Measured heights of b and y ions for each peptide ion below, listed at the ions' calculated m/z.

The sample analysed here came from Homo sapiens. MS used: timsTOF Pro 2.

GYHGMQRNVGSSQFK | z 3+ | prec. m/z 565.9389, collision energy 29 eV
    358.151  37 <b3>
    415.172  37 <b4>
    415.690  100 <b7(2+)>
    511.773  50 <y9(2+)>
    522.246  57 <b9(2+)>
    594.272  87 <b11(2+)>
    637.788  59 <b12(2+)>
    641.322  63 <y11(2+)>
    653.325  41 <y6>
    669.833  81 <y12(2+)>
    701.818  63 <b13(2+)>
    738.362  52 <y13(2+)>
    752.394  29 <y7>
    775.352  15 <b14(2+)>
    830.373  4 <b7>

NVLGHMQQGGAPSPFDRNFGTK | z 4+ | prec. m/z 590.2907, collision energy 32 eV
    248.160  21 <y2>
    305.182  27 <y3>
    327.203  27 <b3>
    361.701  52 <y6(2+)>
    454.724  78 <b8(2+)>
    492.749  62 <y8(2+)>
    541.275  64 <y9(2+)>
    547.264  11 <b11(2+)>
    584.791  53 <y10(2+)>
    633.317  100 <y11(2+)>
    639.306  38 <b13(2+)>
    652.324  25 <b6>
    668.836  66 <y12(2+)>
    687.833  55 <b14(2+)>
    697.347  57 <y13(2+)>
    722.394  25 <y6>
    725.857  95 <y14(2+)>
    780.382  64 <b7>
    789.887  29 <y15(2+)>
    837.421  32 <y7>
    853.916  13 <y16(2+)>
    919.436  18 <y17(2+)>
    984.490  32 <y8>
    1022.484  19 <b10>
    1081.542  20 <y9>
    1093.521  23 <b11>
    1168.575  26 <y10>
    1265.627  24 <y11>
    1336.664  23 <y12>
    1393.686  4 <y13>
    1450.707  27 <y14>

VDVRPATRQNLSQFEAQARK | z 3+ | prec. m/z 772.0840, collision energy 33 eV
    374.251  98 <y3>
    502.310  83 <y4>
    849.458  51 <y7>
    871.453  79 <b15(2+)>
    977.516  100 <y8>
    1064.548  68 <y9>

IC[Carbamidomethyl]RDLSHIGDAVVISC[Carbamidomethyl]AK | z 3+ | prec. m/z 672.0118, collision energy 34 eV
    441.716  100 <b7(2+)>
    465.213  21 <y4>
    498.258  33 <b8(2+)>
    526.769  35 <b9(2+)>
    578.297  30 <y5>
    584.282  33 <b10(2+)>
    619.801  44 <b11(2+)>
    635.335  28 <y12(2+)>
    658.334  25 <b5>
    669.335  33 <b12(2+)>
    677.365  38 <y6>
    718.869  30 <b13(2+)>
    745.366  21 <b6>
    775.411  24 <b14(2+)>
    776.433  22 <y7>
    847.471  34 <y8>
    870.957  25 <y16(2+)>
    882.425  35 <b7>
    934.461  38 <b17(2+)>
    962.498  19 <y9>
    1019.519  29 <y10>
    1132.603  22 <y11>
    1238.595  21 <b11>

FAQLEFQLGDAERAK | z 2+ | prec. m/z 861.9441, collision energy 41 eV
    347.171  92 <b3>
    460.255  100 <b4>
    574.331  76 <y5>
    589.298  30 <b5>
    689.358  56 <y6>
    736.366  34 <b6>
    746.379  67 <y7>
    859.463  71 <y8>
    977.509  51 <b8>
    987.522  57 <y9>
    1134.590  27 <y10>
    1149.557  29 <b10>
    1263.633  66 <y11>
    1349.637  21 <b12>
    1376.717  63 <y12>

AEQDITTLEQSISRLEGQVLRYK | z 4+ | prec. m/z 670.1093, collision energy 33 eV
    329.146  67 <b3>
    339.719  48 <y5(2+)>
    432.259  47 <y7(2+)>
    444.173  40 <b4>
    496.780  52 <y8(2+)>
    557.257  42 <b5>
    579.361  39 <y4>
    631.372  31 <y10(2+)>
    658.304  20 <b6>
    674.888  39 <y11(2+)>
    678.430  34 <y5>
    731.430  100 <y12(2+)>
    759.352  42 <b7>
    774.946  34 <y13(2+)>
    806.488  43 <y6>
    838.976  96 <y14(2+)>
    843.439  30 <b15(2+)>
    863.510  28 <y7>
    872.436  40 <b8>
    903.497  77 <y15(2+)>
    960.039  71 <y16(2+)>
    992.552  52 <y8>
    1001.479  11 <b9>
    1010.563  49 <y17(2+)>
    1061.087  63 <y18(2+)>
    1105.636  12 <y9>
    1117.629  42 <y19(2+)>
    1175.142  23 <y20(2+)>

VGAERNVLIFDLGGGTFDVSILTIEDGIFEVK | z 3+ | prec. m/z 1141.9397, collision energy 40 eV
    246.181  45 <y2>
    375.224  100 <y3>
    522.292  27 <y4>
    607.830  48 <b11(2+)>
    635.376  63 <y5>
    664.372  45 <b12(2+)>
    692.398  40 <y6>
    807.425  57 <y7>
    839.473  41 <b8>
    936.467  33 <y8>
    952.557  15 <b9>
    981.010  50 <b19(2+)>
    1024.526  52 <b20(2+)>
    1049.551  61 <y9>
    1081.068  65 <b21(2+)>
    1137.610  52 <b22(2+)>
    1150.599  21 <y10>
    1188.134  55 <b23(2+)>
    1236.631  38 <y23(2+)>
    1244.676  75 <b24(2+)>
    1263.683  8 <y11>
    1327.737  26 <b12>
    1366.711  52 <b26(2+)>
    1525.298  52 <b29(2+)>
    1677.895  25 <y15>